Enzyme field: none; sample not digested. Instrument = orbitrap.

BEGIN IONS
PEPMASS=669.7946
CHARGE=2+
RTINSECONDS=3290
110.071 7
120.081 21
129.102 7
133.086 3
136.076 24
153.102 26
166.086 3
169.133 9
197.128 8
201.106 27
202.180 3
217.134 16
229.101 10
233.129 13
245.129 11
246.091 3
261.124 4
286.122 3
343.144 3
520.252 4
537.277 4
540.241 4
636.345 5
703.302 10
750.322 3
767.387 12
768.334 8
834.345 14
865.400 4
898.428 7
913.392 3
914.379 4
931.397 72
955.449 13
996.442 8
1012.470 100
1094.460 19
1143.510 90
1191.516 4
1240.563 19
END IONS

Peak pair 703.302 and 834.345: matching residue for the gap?
Subtraction gives 131.043, which matches the residue mass of methionine (M) (131.040).

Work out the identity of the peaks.
931.397 [y7]; 136.076 [imm Y]; 120.081 [imm F]; 1094.460 [y8]; 217.134 [a2]; 834.345 [y6]; 245.129 [b2]; 703.302 [y5]; 540.241 [y4]; 1191.516 [y9]; 914.379 [y7-NH3]; 913.392 [y7-H2O]; 750.322 [int. PMYSRD]

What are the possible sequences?
FPYPMYSRDY
Certainty: confident, 99%

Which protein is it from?
StAR-related lipid transfer protein 7, mitochondrial (STARD7, Q9NQZ5), residues 219 to 228.